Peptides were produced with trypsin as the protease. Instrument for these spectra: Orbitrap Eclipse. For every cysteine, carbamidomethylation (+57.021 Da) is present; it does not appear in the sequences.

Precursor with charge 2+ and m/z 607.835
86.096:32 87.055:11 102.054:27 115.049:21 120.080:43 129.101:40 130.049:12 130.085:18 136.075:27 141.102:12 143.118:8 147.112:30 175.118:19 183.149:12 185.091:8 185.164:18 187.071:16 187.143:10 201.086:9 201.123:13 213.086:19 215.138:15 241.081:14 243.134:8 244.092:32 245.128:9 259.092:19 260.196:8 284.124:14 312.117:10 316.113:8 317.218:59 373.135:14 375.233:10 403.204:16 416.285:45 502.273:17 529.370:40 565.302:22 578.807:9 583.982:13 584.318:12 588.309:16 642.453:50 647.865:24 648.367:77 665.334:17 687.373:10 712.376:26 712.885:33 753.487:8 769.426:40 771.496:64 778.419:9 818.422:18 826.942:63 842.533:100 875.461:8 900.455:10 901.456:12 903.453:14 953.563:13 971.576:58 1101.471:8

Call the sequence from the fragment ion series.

The 2+ precursor ion, m/z 607.835, has neutral mass 1213.655 Da.

For the y series, read from the C-terminus and start from water plus a proton (19.018):
y1 147.112: +128.094 = K
y2 260.196: +113.084 = L/I
y3 317.218: +57.022 = G
y4 416.285: +99.067 = V
y5 529.370: +113.085 = L/I
y6 642.453: +113.083 = L/I
y7 771.496: +129.043 = E
y8 842.533: +71.037 = A
y9 971.576: +129.043 = E
Taking the last y ion from MH+ leaves 243.09 = a gap (could be D + Q, or E + N, or G + W, in either order)

b series, N-terminal end first, starting from the mass of a proton (1.007):
b(n) 115.049: +114.042 = a mass that would fit N, or G + G
b(n) 244.092: +129.043 = E
b(n) 373.135: +129.043 = E

Partial sequence: [gap 114.042]EEAELLVGLK. I and L are not distinguished.

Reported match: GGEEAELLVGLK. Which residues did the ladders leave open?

114.042 = GG (calculated 114.043)
The peptide's calculated mass is 1213.655 Da.

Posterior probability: 0.99
Explained peaks: 842.53 -> y8, 771.50 -> y7, 317.22 -> y3, 971.58 -> y9, 642.45 -> y6, 416.29 -> y4, 529.37 -> y5, 129.10 -> y1-H2O, 244.09 -> b3, 86.10 -> L/I immonium, 147.11 -> y1, 102.05 -> E immonium, 115.05 -> b2, 259.09 -> int. EE, 130.09 -> y1-NH3, 187.07 -> int. GE, 215.14 -> int. EL-CO, 241.08 -> int. EE-H2O, 373.14 -> b4, 953.56 -> y9-H2O, 87.06 -> a2, 201.09 -> int. EA, 260.20 -> y2, 753.49 -> y7-H2O, 243.13 -> int. EL, 316.11 -> int. GEE